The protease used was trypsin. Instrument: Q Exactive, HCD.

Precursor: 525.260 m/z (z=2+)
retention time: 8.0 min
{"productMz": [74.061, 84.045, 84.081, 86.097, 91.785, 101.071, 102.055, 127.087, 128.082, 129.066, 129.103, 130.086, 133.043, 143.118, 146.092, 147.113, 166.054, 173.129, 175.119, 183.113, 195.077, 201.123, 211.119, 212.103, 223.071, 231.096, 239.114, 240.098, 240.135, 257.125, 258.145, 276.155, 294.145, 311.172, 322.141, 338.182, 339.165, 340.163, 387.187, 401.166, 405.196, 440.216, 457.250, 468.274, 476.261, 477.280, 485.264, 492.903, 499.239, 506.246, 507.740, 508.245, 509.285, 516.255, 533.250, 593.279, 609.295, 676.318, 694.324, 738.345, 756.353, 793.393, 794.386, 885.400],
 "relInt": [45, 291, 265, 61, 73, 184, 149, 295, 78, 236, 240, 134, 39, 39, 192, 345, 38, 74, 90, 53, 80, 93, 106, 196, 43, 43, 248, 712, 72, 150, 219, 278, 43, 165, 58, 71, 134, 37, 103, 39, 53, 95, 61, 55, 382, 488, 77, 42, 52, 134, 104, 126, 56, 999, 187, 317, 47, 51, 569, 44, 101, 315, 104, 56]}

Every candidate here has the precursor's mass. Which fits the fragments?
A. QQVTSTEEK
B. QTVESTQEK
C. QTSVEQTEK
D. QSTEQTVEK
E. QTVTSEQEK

The answer is A.

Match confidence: very high
Peak annotations: y1 (147.11), y2 (276.16), y3 (405.20), y4 (506.25), y5 (593.28), y6 (694.32), y7 (793.39), b2 (257.13), y1-18 (129.10), y1-17 (130.09), y2-18 (258.15), y3-18 (387.19), y6-18 (676.32), b2-18 (239.11), b2-17 (240.10), b3-18 (338.18), b3-17 (339.17), b4-17 (440.22), b7-18 (756.35), b8-18 (885.40), a1 (101.07), prec-18^2 (516.26), VT-28 internal (173.13), VT-18 internal (183.11), VT internal (201.12), TE internal (231.10), T immonium (74.06), E-18 immonium (84.05), K-17 immonium (84.08), E immonium (102.06)